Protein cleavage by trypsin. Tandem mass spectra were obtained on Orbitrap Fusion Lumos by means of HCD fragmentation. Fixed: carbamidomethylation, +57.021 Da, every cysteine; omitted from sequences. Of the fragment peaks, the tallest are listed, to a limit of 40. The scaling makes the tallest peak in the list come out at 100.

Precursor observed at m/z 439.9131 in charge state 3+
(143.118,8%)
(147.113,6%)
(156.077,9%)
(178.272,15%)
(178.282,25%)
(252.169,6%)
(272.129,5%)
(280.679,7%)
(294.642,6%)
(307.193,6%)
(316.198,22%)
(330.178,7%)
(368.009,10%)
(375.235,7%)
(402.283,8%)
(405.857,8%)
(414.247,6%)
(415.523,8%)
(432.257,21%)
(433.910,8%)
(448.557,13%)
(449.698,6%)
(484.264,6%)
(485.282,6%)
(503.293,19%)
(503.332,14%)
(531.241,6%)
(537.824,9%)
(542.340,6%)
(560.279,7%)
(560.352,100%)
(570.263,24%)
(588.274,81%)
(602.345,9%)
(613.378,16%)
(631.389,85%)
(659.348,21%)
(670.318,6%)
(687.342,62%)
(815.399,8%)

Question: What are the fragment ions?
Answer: y1 = 147.113, y3 = 402.283, y4 = 503.332, y4++ = 252.169, y5 = 560.352, y5++ = 280.679, y6 = 631.389, y6++ = 316.198, y10++ = 537.824, y11++ = 602.345, b5 = 588.274, b5++ = 294.642, b6 = 687.342, b8 = 815.399, y5-H2O = 542.340, y6-H2O = 613.378, y6-H2O++ = 307.193, b5-H2O = 570.263, b6-NH3 = 670.318, a5 = 560.279, a6 = 659.348, precursor-H2O+++ = 433.910, internal-GTVR = 414.247

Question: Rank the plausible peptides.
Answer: NERTSVAGTVRK - 99%